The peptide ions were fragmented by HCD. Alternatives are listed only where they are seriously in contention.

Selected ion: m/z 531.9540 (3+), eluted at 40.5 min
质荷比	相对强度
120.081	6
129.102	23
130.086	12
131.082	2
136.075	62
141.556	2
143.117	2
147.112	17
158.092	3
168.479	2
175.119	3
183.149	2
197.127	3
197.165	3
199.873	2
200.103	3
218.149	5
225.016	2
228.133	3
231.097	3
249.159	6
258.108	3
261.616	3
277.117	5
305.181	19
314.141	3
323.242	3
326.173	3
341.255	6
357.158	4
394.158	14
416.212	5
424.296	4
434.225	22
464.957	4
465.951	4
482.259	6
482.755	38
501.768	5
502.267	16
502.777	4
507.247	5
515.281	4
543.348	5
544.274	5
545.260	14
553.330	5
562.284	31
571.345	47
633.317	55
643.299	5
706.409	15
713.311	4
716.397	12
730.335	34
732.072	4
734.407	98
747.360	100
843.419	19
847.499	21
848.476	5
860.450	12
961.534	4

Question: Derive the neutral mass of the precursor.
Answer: Applying (m/z − 1.00728) × 3 yields 1592.840 Da.

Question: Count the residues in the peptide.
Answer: It contains 14 residues.

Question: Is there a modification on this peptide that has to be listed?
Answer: No, there is none to report.

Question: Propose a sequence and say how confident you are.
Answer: {"KVITEYLNAQESAK": "99%"}

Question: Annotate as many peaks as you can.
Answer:
747.360,y7
734.407,b6
136.075,Imm-Y
633.317,y6
571.345,b5
730.335,y7-NH3
562.284,y5
129.102,y1-H2O
434.225,y4
847.499,b7
843.419,y8-NH3
305.181,y3
147.112,y1
706.409,a6
545.260,y5-NH3
394.158,int(TEY)
860.450,y8
716.397,b6-H2O
130.086,y1-NH3
341.255,b3
416.212,y4-H2O
544.274,y5-H2O
507.247,int(ITEY)
553.330,b5-H2O
218.149,y2
543.348,a5
961.534,b8
424.296,b4-H2O
200.103,int(AQ)
231.097,int(TE)
258.108,int(QE)
323.242,b3-H2O
228.133,int(LN)

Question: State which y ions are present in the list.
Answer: y1, y2, y3, y4, y5, y6, y7 and y8.

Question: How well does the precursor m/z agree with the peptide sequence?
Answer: The mass error is -0.5 ppm, as the calculated m/z is 531.9543.

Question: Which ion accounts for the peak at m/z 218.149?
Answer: The peak at m/z 218.149 is the ion y2, which here means the last 2 residues (AK), charge 1+.

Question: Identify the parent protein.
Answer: Staphylococcal nuclease domain-containing protein 1 (SND1, Q7KZF4), residues 873 to 886.